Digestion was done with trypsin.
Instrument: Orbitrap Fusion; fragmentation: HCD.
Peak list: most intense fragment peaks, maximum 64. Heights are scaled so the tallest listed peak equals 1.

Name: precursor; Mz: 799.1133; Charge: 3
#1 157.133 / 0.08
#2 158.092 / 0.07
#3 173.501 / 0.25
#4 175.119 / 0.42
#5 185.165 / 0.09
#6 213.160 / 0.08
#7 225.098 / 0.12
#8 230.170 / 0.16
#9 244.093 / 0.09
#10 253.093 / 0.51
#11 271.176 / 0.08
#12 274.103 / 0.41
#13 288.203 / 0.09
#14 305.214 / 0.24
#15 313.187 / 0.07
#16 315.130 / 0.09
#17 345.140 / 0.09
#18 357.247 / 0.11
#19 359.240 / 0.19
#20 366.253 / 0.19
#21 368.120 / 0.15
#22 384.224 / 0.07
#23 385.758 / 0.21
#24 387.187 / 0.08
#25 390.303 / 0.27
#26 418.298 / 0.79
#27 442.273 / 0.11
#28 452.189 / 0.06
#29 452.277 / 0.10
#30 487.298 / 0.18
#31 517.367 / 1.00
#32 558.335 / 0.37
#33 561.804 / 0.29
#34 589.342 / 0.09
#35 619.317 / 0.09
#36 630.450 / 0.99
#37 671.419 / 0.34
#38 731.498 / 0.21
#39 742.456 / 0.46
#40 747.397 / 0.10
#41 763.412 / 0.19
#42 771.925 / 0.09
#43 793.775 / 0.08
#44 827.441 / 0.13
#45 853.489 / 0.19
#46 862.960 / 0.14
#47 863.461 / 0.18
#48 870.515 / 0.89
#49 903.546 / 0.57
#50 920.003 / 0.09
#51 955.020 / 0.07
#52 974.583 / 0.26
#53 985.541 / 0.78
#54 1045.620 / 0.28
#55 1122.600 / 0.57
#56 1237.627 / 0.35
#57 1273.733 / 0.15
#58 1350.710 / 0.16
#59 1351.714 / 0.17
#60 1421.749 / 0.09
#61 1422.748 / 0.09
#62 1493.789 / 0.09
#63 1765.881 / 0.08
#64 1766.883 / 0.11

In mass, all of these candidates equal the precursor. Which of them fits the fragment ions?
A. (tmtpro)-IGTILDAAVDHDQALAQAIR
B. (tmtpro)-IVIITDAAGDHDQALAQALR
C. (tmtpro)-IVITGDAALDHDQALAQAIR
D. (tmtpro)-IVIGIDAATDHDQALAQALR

Answer: C ((tmtpro)-IVITGDAALDHDQALAQAIR). Matched b and y ions stand at 19 for A, 22 for B, 28 for C and 22 for D.

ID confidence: confident, 99%
Peak assignments: 158.09 -> y1-17, 175.12 -> y1, 185.17 -> VI-28 internal, 213.16 -> VI internal, 225.10 -> DH-28 internal, 244.09 -> DQ internal, 253.09 -> DH internal, 271.18 -> y2-17, 274.10 -> TGD internal, 288.20 -> y2, 305.21 -> cleaved tag, 313.19 -> QAL internal, 315.13 -> DQA internal, 345.14 -> TGDA internal, 359.24 -> y3, 368.12 -> DHD internal, 384.22 -> QALA internal, 387.19 -> ITGD internal, 390.30 -> a1, 418.30 -> b1, 452.19 -> HDQA internal, 487.30 -> y4, 517.37 -> b2, 558.34 -> y5, 561.80 -> y10^2+, 619.32 -> y11^2+, 630.45 -> b3, 671.42 -> y6, 731.50 -> b4, 742.46 -> y7, 763.41 -> b12^2+, 827.44 -> b13^2+, 853.49 -> y8-17, 862.96 -> b14^2+, 863.46 -> b14^2+ isotope, 870.52 -> y8, 903.55 -> b6, 955.02 -> b16^2+, 974.58 -> b7, 985.54 -> y9, 1045.62 -> b8, 1122.60 -> y10, 1237.63 -> y11, 1273.73 -> b10, 1350.71 -> y12, 1351.71 -> y12 isotope, 1421.75 -> y13, 1422.75 -> y13 isotope, 1765.88 -> y17, 1766.88 -> y17 isotope